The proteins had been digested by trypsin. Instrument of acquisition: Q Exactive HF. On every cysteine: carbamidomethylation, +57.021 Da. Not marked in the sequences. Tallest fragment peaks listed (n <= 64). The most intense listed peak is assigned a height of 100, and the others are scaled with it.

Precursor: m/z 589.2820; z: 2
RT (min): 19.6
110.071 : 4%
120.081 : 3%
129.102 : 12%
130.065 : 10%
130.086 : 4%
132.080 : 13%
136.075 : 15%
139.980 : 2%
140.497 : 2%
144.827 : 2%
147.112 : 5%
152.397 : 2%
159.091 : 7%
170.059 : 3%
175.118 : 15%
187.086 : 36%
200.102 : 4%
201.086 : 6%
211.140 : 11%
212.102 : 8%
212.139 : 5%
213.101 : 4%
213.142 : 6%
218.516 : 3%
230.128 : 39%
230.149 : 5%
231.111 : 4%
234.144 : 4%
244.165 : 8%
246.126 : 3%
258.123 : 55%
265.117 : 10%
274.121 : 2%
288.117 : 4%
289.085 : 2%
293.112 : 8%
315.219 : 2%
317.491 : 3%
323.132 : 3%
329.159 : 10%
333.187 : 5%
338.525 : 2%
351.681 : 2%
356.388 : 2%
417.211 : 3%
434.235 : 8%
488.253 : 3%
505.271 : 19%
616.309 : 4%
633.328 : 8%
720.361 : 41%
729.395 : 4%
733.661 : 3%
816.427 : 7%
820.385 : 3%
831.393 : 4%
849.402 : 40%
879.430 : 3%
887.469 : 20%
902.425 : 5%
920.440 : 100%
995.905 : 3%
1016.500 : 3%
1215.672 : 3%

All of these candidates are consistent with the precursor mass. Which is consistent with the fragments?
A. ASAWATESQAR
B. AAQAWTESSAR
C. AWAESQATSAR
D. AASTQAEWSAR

C (AWAESQATSAR).

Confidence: 99%
Annotated peaks: 159.091 imm W, 175.118 y(1), 200.102 int QA, 201.086 int AE, 230.128 a(2), 258.123 b(2), 288.117 int AES, 329.159 b(3), 333.187 y(3), 351.681 y(7)-H2O²⁺, 417.211 y(4)-NH3, 434.235 y(4), 505.271 y(5), 633.328 y(6), 720.361 y(7), 831.393 y(8)-H2O, 849.402 y(8), 902.425 y(9)-H2O, 920.440 y(9)